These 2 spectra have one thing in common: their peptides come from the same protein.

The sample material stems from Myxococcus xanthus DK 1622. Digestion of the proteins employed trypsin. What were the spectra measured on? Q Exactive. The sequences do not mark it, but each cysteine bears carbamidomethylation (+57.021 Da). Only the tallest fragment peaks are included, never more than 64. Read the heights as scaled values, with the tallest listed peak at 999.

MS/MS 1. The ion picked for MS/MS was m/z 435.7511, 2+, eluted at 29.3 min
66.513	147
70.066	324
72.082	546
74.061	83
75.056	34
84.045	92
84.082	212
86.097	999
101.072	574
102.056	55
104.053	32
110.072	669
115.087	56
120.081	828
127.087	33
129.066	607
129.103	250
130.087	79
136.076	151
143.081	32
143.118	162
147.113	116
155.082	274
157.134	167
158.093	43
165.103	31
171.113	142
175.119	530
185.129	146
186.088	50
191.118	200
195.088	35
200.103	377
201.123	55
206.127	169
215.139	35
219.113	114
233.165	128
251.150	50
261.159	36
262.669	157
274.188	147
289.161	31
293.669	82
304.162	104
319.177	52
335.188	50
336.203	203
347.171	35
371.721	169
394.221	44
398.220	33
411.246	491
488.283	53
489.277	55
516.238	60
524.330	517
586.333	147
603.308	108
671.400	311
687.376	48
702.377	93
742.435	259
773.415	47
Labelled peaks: 175.12 is y1 | 274.19 is y2 | 411.25 is y3 | 524.33 is y4 | 262.67 is y4++ | 671.40 is y5 | 336.20 is y5++ | 742.44 is y6 | 371.72 is y6++ | 129.07 is b2 | 200.10 is b3 | 347.17 is b4 | 158.09 is y1-NH3 | 394.22 is y3-NH3 | 101.07 is a2 | 319.18 is a4 | 115.09 is internal AA-CO | 143.08 is internal AA | 191.12 is internal AF-CO | 219.11 is internal AF | 233.17 is internal FL-CO | 251.15 is internal LH | 261.16 is internal FL | 398.22 is internal FLH | 72.08 is V immonium | 86.10 is L/I immonium | 110.07 is H immonium | 120.08 is F immonium
Best candidate: GAAFLHVR [99%]
Further peaks fit a co-eluting peptide: VAVDALER (2+, m/z 436.75): 171.11 is b2 | 304.16 is y2 | 488.28 is y4 | 603.31 is y5 | 702.38 is y6 | 773.42 is y7

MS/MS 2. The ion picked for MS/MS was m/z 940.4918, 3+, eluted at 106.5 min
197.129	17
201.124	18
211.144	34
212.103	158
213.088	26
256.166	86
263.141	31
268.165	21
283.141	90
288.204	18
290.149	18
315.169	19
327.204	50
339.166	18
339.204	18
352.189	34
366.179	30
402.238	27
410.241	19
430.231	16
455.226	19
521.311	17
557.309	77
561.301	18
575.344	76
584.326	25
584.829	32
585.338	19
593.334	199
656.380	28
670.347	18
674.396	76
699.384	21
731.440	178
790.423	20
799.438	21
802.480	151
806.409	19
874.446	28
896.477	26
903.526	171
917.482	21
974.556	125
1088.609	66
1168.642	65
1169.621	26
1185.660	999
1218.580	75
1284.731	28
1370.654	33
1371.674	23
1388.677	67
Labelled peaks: 288.20 is y2 | 575.34 is y5 | 731.44 is y7 | 802.48 is y8 | 903.53 is y9 | 974.56 is y10 | 1088.61 is y11 | 1185.66 is y12 | 593.33 is y12++ | 1284.73 is y13 | 256.17 is b3 | 327.20 is b4 | 674.40 is b7 | 917.48 is b10 | 1218.58 is b13 | 1388.68 is b15 | 1168.64 is y12-NH3 | 584.33 is y12-H2O++ | 584.83 is y12-NH3++ | 410.24 is b5-H2O | 557.31 is b6-H2O | 656.38 is b7-H2O | 1370.65 is b15-H2O | 197.13 is internal VP | 201.12 is internal TV | 212.10 is internal PN | 283.14 is internal PNA | 315.17 is internal AGVS | 455.23 is internal PNATA
Best candidate: AALATFVGADADDLGFVPNATAGVSTVLR [99%]

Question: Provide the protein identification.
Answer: Isopenicillin N epimerase (cefD, Q1D0C8).

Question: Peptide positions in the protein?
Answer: AALATFVGADADDLGFVPNATAGVSTVLR (62-90), GAAFLHVR (220-227).

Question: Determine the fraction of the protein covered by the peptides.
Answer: Coverage = 37/394 residues = 9%.